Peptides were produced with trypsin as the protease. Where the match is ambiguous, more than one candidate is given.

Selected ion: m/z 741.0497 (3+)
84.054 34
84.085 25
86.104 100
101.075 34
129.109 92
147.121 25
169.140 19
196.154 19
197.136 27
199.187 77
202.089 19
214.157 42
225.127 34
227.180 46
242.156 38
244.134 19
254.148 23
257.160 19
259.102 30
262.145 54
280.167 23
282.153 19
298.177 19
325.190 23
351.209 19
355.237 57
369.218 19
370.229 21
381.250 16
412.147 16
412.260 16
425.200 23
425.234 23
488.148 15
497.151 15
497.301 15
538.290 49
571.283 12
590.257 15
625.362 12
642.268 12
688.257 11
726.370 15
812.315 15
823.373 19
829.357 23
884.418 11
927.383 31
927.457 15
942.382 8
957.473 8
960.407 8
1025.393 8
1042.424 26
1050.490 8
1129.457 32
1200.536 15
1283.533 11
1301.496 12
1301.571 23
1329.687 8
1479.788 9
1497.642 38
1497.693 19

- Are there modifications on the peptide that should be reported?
  No, nothing to report.

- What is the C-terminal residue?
  K (lysine).

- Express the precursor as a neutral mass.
  Evaluating 3 × (m/z − 1.00728) gives 2220.127 Da.

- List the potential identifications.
  LLQIGAKPVTASDSNGMIYDK
ID confidence: 0.99

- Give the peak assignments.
  199.187 → a2
227.180 → b2
242.156 → int IGA
244.134 → y2-H2O
257.160 → int GAK
259.102 → int SNG
262.145 → y2
280.167 → int PVT-H2O
298.177 → int PVT
355.237 → b3
369.218 → int PVTA
412.260 → int LQIG
425.200 → y3
538.290 → y4
571.283 → int PVTASD
642.268 → y12-H2O^2+
726.370 → y6
823.373 → y7-NH3
927.457 → y8
1025.393 → y9-NH3
1042.424 → y9
1129.457 → y10
1200.536 → y11
1283.533 → y12-H2O
1301.571 → y12
1497.693 → y14

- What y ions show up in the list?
  y2, y3, y4, y6, y8, y9, y10, y11, y12 and y14.

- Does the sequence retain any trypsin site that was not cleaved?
  Missed cleavages: none.

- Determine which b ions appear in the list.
  b2 and b3.

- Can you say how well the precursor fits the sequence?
  The mass error is -8.4 ppm, as the calculated m/z is 741.0559.